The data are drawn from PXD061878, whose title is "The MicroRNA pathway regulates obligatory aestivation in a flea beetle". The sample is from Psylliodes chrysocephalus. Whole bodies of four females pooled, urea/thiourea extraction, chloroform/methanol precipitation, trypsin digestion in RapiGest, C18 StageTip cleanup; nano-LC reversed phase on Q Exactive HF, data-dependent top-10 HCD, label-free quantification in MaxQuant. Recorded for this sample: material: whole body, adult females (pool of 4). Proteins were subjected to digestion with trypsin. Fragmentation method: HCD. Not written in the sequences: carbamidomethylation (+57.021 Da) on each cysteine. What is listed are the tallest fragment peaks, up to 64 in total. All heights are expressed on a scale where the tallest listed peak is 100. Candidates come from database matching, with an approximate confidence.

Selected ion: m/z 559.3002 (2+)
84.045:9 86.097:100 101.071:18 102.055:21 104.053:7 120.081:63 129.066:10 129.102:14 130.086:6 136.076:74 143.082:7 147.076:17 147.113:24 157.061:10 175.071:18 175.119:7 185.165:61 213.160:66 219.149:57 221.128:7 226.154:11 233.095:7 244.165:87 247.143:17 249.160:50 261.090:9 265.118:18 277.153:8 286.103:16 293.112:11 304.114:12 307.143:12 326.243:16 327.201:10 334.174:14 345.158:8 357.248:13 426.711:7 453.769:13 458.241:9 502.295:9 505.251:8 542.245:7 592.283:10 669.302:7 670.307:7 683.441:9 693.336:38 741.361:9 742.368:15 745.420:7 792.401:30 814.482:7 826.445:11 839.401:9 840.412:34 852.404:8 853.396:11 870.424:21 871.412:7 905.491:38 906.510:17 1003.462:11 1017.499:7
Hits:
- SSEMNVLIPK - 0.99
Mods: none
Theoretical neutral mass: 1116.5849 Da
Matched intensity: 32%
Backbone bonds with an ion: 6 of 9
Source protein: C-CAP/cofactor C-like domain-containing protein (PSYICH_LOCUS6507, A0A9P0CT59)
Position in protein: 378-387
Species: Psylliodes chrysocephalus
Identified fragments:
imm L/I 86.10
y2 244.17
y1 147.11
imm E 102.06
b2 175.07
a2 147.08
b3-H2O 286.10
y1-H2O 129.10
y3 357.25
b3 304.11
y2-H2O 226.15
NVL internal 327.20
b2-H2O 157.06
MNVL internal 458.24
imm E-H2O 84.05
y6 683.44
MNV internal 345.16
imm M 104.05
y7 814.48
y1-NH3 130.09
Another precursor seems to contribute: IVIVTSGLCR (2+, m/z 559.32): y1 175.12, b2 213.16, b3 326.24, y4 505.25, y5 592.28, y6 693.34, y7 792.40, y8 905.49